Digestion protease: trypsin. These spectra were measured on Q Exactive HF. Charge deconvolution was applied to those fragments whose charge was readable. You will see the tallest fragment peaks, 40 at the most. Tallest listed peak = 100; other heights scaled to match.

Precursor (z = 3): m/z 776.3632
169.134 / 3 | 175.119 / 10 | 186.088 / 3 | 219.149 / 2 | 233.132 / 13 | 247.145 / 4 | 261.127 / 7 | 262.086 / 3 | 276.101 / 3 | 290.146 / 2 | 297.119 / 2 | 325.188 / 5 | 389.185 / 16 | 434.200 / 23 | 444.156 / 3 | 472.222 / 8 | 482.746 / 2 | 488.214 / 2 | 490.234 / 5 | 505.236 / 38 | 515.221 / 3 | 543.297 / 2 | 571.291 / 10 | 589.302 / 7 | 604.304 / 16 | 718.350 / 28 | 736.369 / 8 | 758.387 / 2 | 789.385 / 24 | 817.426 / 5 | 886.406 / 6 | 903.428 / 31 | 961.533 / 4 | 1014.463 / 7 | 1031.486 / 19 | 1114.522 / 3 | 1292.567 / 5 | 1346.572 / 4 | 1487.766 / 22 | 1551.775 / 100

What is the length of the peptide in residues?
Number of residues: 21.

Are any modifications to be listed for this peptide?
Yes, it is modified: oxidation on M1 and oxidation on M11.

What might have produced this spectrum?
M(+15.99)LQTVFVEANM(+15.99)QNANVAGSDR
Reliability: very high, 99%

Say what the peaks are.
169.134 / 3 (unknown) | 175.119 / 10 (y(1)) | 186.088 / 3 (internal-AN) | 219.149 / 2 (internal-VF-CO) | 233.132 / 13 (a(2)) | 247.145 / 4 (internal-VF) | 261.127 / 7 (b(2)) | 262.086 / 3 (internal-NM(+15.99)) | 276.101 / 3 (internal-M(+15.99)Q) | 290.146 / 2 (y(2)) | 297.119 / 2 (unknown) | 325.188 / 5 (b(3)-CH4SO) | 389.185 / 16 (b(3)) | 434.200 / 23 (y(4)) | 444.156 / 3 (unknown) | 472.222 / 8 (b(4)-H2O) | 482.746 / 2 (unknown) | 488.214 / 2 (y(5)-NH3) | 490.234 / 5 (b(4)) | 505.236 / 38 (y(5)) | 515.221 / 3 (unknown) | 543.297 / 2 (unknown) | 571.291 / 10 (b(5)-H2O) | 589.302 / 7 (b(5)) | 604.304 / 16 (y(6)) | 718.350 / 28 (y(7)) | 736.369 / 8 (b(6)) | 758.387 / 2 (unknown) | 789.385 / 24 (y(8)) | 817.426 / 5 (b(7)-H2O) | 886.406 / 6 (y(9)-NH3) | 903.428 / 31 (y(9)) | 961.533 / 4 (unknown) | 1014.463 / 7 (y(10)-NH3) | 1031.486 / 19 (y(10)) | 1114.522 / 3 (y(11)-CH4SO) | 1292.567 / 5 (y(12)) | 1346.572 / 4 (y(13)-NH3) | 1487.766 / 22 (unknown) | 1551.775 / 100 (unknown)